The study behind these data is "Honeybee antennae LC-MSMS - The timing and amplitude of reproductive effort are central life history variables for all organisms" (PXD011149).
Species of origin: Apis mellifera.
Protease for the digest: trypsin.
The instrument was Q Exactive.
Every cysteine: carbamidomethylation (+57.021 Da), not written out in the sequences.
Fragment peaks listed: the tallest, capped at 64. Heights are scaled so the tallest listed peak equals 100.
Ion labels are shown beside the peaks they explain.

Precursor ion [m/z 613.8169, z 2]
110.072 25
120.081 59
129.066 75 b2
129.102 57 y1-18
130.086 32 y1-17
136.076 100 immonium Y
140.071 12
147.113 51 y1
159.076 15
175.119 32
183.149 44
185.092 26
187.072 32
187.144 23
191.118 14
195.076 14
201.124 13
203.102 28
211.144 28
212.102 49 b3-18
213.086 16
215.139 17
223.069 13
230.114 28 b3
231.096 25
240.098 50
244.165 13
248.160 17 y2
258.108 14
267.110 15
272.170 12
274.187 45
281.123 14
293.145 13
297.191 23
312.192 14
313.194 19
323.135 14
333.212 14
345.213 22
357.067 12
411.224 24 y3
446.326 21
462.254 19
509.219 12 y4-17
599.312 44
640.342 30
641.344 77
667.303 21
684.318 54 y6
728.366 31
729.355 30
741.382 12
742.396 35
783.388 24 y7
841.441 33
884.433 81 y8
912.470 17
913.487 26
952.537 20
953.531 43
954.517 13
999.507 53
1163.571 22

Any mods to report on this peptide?
No, there is none to report.

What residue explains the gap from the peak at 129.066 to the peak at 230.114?
The separation is 101.048, consistent with threonine (T) at residue mass 101.048.

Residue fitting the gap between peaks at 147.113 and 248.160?
The gap comes to 101.047. The residue that fits is threonine (T), residue mass 101.048.

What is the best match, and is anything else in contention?
GATITVASDYTK
Conf.: 99%
Other contenders: none found
Probable second peptide in the scan: EQTEGEYSALEHESVK (3+, m/z 612.61): b2 = 258.108 | y3 = 333.212 | y4 = 462.254 | y5 = 599.312 | y7 = 841.441 | y9 = 999.507